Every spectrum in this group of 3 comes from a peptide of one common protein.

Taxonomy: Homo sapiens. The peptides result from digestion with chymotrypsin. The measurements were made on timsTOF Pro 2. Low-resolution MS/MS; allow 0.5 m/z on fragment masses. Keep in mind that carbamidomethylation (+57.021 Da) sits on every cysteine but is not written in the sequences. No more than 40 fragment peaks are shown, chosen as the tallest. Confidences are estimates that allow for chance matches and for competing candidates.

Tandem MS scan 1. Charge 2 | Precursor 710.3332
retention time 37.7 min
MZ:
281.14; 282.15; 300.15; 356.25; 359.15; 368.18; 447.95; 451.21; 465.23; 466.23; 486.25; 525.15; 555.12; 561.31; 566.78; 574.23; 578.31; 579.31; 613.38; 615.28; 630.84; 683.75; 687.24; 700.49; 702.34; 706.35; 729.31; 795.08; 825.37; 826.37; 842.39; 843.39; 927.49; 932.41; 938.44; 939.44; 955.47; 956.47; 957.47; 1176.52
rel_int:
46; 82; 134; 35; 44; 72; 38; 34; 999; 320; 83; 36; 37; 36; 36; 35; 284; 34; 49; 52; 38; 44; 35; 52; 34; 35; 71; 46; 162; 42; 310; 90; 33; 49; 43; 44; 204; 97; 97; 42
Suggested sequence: QEIDENILPSDF
Confidence in the match: secure
Assignments: {"y2": 281.14, "y3": 368.18, "y4": 465.23, "y5": 578.31, "b4": 486.25, "b5": 615.28, "b6": 729.31, "b7": 842.39, "b8": 955.47, "y5-NH3": 561.31, "b7-NH3": 825.37, "b8-NH3": 938.44, "a8": 927.49, "y4 isotope": 466.23, "y5 isotope": 579.31, "b7-NH3 isotope": 826.37, "b7 isotope": 843.39, "b8 isotope": 956.47}

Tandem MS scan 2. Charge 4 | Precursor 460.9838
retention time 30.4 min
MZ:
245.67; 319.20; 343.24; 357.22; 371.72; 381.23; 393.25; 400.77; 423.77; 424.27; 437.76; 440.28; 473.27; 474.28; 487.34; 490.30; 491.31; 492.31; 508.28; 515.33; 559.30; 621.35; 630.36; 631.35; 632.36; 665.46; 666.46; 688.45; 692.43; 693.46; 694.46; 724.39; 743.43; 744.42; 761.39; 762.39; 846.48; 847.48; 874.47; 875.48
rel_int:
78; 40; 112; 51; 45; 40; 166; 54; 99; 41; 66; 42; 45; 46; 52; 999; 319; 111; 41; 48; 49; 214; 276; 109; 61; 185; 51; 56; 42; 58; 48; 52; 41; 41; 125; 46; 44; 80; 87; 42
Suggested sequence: RKMVDMLQDSFPARF
Confidence in the match: secure
Assignments: {"y3": 393.25, "y4": 490.30, "y4 2+": 245.67, "y5 2+": 319.20, "y6": 724.39, "b4": 515.33, "b5": 630.36, "b6": 761.39, "b6 2+": 381.23, "b7": 874.47, "b7 2+": 437.76, "y4-NH3": 473.27, "b6-H2O": 743.43, "b6-NH3": 744.42, "a4": 487.34, "y4 isotope": 491.31, "b5 isotope": 631.35, "b6 isotope": 762.39, "b7 isotope": 875.48}

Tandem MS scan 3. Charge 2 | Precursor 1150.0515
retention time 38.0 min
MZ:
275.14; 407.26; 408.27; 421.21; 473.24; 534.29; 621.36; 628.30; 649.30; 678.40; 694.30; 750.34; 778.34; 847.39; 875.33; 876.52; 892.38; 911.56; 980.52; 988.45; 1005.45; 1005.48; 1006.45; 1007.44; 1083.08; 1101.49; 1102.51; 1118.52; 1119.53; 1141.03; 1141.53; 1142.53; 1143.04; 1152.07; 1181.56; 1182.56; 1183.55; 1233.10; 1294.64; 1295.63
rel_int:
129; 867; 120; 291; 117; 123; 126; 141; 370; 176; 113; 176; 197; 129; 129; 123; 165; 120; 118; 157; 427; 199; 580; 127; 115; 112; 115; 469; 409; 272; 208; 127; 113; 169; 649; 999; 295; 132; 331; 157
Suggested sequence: YQEIDENILPSDFGGTLPKY
Confidence in the match: secure
Assignments: {"y3": 407.26, "y5": 621.36, "y6": 678.40, "y11": 1181.56, "y12": 1294.64, "b3": 421.21, "b4": 534.29, "b5": 649.30, "b6": 778.34, "b7": 892.38, "b8": 1005.45, "b9": 1118.52, "y9-NH3": 980.52, "b2-NH3": 275.14, "b7-NH3": 875.33, "b8-NH3": 988.45, "b9-NH3": 1101.49, "a6": 750.34, "precursor-H2O 2+": 1141.03, "y3 isotope": 408.27, "b9 isotope": 1119.53, "y12 isotope": 1295.63}

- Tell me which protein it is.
  Retinaldehyde-binding protein 1 (RLBP1, P12271).

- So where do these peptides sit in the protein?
  RKMVDMLQDSFPARF (221-235), YQEIDENILPSDFGGTLPKY (277-296), QEIDENILPSDF (278-289).

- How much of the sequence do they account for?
  The protein has 317 residues and they cover 35 of them (11%).